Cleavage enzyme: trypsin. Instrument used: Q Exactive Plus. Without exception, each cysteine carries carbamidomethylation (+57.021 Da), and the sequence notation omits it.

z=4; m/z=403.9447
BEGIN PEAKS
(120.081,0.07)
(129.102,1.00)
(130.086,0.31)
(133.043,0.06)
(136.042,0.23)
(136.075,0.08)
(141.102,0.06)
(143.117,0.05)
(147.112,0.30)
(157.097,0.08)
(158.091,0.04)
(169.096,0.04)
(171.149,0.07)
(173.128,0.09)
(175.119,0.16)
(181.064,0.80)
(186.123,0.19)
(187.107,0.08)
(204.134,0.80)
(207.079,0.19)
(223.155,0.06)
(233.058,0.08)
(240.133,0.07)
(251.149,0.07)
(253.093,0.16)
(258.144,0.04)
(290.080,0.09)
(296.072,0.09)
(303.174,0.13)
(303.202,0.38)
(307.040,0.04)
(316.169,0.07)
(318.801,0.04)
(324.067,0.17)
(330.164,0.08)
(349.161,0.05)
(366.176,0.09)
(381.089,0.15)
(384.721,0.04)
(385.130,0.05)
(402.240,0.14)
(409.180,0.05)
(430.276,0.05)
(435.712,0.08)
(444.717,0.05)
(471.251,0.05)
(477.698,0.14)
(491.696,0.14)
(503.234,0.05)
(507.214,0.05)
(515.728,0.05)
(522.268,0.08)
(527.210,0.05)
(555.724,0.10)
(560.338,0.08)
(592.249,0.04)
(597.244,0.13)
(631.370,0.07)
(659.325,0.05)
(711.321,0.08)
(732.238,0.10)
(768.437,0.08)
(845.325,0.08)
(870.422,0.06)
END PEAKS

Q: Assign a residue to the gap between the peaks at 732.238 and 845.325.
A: It works out to 113.087, which fits leucine or isoleucine (L/I) (residue mass 113.084).

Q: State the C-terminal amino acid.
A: Lysine, K.

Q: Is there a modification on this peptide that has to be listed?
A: Yes (dioxidation on M1).

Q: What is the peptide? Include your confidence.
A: M[+31.9898]CGVDHIHAGTVVGK (probable, 90%)

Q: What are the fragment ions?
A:
129.102 → y1-H2O
204.134 → y2
303.202 → y3
130.086 → y1-NH3
147.112 → y1
136.042 → a1
186.123 → y2-H2O
324.067 → b2
381.089 → b3
491.696 → b8^2+
597.244 → b11-H2O^2+
732.238 → b6
555.724 → b10^2+
366.176 → internal-DHI
296.072 → a2
187.107 → y2-NH3
845.325 → b7
768.437 → y8
560.338 → y6
240.133 → internal-GTV-H2O
631.370 → y7
133.043 → imm. C(cam)
503.234 → internal-DHIH
409.180 → internal-GVDH
527.210 → b9^2+
258.144 → internal-GTV
384.721 → y8^2+

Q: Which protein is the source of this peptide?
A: Ribulose bisphosphate carboxylase large chain (rbcL, Q9TK52), residues 323 to 337.

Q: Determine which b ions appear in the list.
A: b2, b3, b6, b7, b8, b9 and b10.